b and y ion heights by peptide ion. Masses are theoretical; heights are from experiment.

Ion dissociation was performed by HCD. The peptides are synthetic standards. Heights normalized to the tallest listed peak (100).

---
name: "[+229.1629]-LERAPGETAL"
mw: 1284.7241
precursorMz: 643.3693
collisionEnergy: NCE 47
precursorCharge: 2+
mz_values: [132.102,203.139,304.187,343.254,398.748,427.258,472.297,491.780,542.303,577.822,587.304,628.398,658.341,699.435,814.442,853.509,943.484,982.552,1083.600]
intensity_values: [80,51,5,100,5,19,93,46,22,3,32,22,7,5,12,5,7,8,3]
label: ["y1","y2","y3","b1","b5 2+","b6 2+","b2","b7 2+","b8 2+","b9 2+","y6","b3","y7","b4","y8","b6","y9","b7","b8"]

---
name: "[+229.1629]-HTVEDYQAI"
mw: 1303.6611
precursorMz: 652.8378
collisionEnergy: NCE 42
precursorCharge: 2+
mz_values: [132.102,203.139,348.698,367.229,406.211,468.277,487.743,567.345,696.388,811.415,974.478,1102.537]
intensity_values: [16,9,16,30,58,39,2,22,20,100,11,2]
label: ["y1","y2","b4 2+","b1","b5 2+","b2","b6 2+","b3","b4","b5","b6","b7"]

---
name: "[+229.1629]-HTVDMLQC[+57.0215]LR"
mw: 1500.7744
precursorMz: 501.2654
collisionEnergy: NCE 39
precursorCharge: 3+
mz_values: [175.119,184.118,234.642,288.203,341.690,367.229,448.234,468.277,567.345,576.292,682.372,689.376,813.413,820.417,935.444]
intensity_values: [29,12,22,12,100,56,36,44,8,77,90,43,19,27,42]
label: ["y1","b1 2+","b2 2+","y2","b4 2+","b1","y3","b2","b3","y4","b4","y5","b5","y6","y7"]

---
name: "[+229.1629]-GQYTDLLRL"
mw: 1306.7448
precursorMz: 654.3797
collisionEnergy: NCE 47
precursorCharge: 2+
mz_values: [132.102,287.192,288.203,401.287,415.250,514.371,578.314,629.398,679.361,730.446,794.388,893.509,907.472]
intensity_values: [2,27,23,78,62,38,25,3,9,2,100,2,8]
label: ["y1","b1","y2","y3","b2","y4","b3","y5","b4","y6","b5","y7","b6"]

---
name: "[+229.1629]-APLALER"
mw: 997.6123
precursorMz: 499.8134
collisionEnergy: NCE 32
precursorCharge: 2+
mz_values: [175.119,301.207,304.162,349.713,398.260,417.246,488.283,511.344,582.381,601.367,695.465,698.420,824.508]
intensity_values: [100,73,3,4,2,3,6,21,73,3,48,92,58]
label: ["y1","b1","y2","y6 2+","b2","y3","y4","b3","b4","y5","b5","y6","b6"]

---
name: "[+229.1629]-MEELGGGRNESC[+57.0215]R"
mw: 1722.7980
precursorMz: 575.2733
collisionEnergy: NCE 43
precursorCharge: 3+
mz_values: [175.119,335.150,361.211,411.188,422.182,439.698,468.209,490.253,496.720,530.276,551.224,553.262,587.298,617.783,619.296,651.819,665.267,682.305,695.335,732.380,789.401,846.423,903.444]
intensity_values: [54,9,26,2,39,3,3,63,6,7,14,21,3,11,100,7,25,11,4,11,9,5,6]
label: ["y1","y2","b1","y6 2+","y3","y7 2+","y8 2+","b2","y9 2+","b8 2+","y4","y10 2+","b9 2+","y11 2+","b3","b10 2+","y5","y12 2+","b11 2+","b4","b5","b6","b7"]